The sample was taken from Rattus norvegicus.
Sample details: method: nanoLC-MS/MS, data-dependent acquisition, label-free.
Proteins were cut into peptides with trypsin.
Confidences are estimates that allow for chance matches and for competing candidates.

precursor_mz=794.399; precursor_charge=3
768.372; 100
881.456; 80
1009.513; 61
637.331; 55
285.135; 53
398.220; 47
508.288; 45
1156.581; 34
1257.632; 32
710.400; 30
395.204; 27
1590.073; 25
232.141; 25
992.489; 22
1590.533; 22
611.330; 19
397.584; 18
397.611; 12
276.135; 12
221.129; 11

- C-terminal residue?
  It is arginine (R).

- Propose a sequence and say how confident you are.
  FHLVNVNNGETFQLMELYGR [high, 99%]

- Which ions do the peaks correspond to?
  232.141 = y2, 276.135 = internal FQ, 285.135 = b2, 395.204 = y3, 398.220 = b3, 508.288 = y4, 611.330 = b5, 637.331 = y5, 710.400 = b6, 768.372 = y6, 881.456 = y7, 992.489 = y17^2+, 1009.513 = y8, 1156.581 = y9, 1257.632 = y10

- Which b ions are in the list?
  b2, b3, b5 and b6.